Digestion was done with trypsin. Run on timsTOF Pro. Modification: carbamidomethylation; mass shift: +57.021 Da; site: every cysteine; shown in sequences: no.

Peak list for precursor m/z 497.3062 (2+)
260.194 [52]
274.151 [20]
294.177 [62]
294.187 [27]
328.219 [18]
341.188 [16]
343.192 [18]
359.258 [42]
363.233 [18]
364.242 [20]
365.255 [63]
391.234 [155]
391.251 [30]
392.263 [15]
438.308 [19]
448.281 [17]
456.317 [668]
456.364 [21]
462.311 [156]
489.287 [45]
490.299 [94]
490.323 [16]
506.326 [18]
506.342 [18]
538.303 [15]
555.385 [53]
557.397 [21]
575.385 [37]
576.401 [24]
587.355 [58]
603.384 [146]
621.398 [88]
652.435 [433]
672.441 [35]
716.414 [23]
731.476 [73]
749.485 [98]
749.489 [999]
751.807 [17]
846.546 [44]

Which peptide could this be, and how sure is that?
#1 FPPPVPVLK (confidence 0.99)

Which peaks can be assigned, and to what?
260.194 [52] [y2]
274.151 [20] [unassigned]
294.177 [62] [unassigned]
294.187 [27] [unassigned]
328.219 [18] [unassigned]
341.188 [16] [unassigned]
343.192 [18] [unassigned]
359.258 [42] [unassigned]
363.233 [18] [unassigned]
364.242 [20] [unassigned]
365.255 [63] [unassigned]
391.234 [155] [int(PPPV)]
391.251 [30] [unassigned]
392.263 [15] [unassigned]
438.308 [19] [y4-H2O]
448.281 [17] [unassigned]
456.317 [668] [y4]
456.364 [21] [unassigned]
462.311 [156] [unassigned]
489.287 [45] [unassigned]
490.299 [94] [int(PPVPV)]
490.323 [16] [unassigned]
506.326 [18] [unassigned]
506.342 [18] [unassigned]
538.303 [15] [b5]
555.385 [53] [y5]
557.397 [21] [unassigned]
575.385 [37] [unassigned]
576.401 [24] [unassigned]
587.355 [58] [int(PPPVPV)]
603.384 [146] [int(PPVPVL)]
621.398 [88] [unassigned]
652.435 [433] [y6]
672.441 [35] [unassigned]
716.414 [23] [b7-H2O]
731.476 [73] [unassigned]
749.485 [98] [unassigned]
749.489 [999] [y7]
751.807 [17] [unassigned]
846.546 [44] [y8]

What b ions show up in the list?
b5.

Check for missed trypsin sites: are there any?
No, none.